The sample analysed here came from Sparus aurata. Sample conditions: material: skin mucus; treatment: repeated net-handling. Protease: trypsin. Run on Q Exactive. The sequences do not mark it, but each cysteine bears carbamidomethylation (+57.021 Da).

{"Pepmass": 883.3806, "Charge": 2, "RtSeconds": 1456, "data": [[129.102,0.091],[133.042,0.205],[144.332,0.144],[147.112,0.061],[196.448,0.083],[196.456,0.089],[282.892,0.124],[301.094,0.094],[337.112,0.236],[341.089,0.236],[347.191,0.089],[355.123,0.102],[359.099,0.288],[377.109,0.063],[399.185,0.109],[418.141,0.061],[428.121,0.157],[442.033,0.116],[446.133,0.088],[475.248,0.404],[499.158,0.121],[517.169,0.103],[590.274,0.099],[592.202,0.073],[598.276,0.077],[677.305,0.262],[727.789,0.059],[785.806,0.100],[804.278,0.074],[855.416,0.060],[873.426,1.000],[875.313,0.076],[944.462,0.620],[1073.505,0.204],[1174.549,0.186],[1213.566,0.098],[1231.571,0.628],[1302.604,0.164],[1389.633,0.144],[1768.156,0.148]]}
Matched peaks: 129.102 = y1-H2O+; 133.042 = imm. C(cam); 147.112 = y1+; 347.191 = y3+; 359.099 = b3-H2O+; 377.109 = b3+; 399.185 = int(TEAP); 446.133 = b4-H2O+; 475.248 = y5+; 517.169 = b5-H2O+; 590.274 = y6+; 592.202 = b6+; 677.305 = y7+; 804.278 = b8-H2O+; 855.416 = y9-H2O+; 873.426 = y9+; 875.313 = b9-H2O+; 944.462 = y10+; 1073.505 = y11+; 1174.549 = y12+; 1213.566 = y13-H2O+; 1231.571 = y13+; 1302.604 = y14+; 1389.633 = y15+
Possible sequences:
* ESCSAGTEAPVSDGAAEK | near certain
Calculated mass: 1764.7472 Da; Error: -0.3 ppm; Explained intensity: 73%; Backbone bonds with an ion: 12 of 17; Precursor neutral mass: 1764.747 Da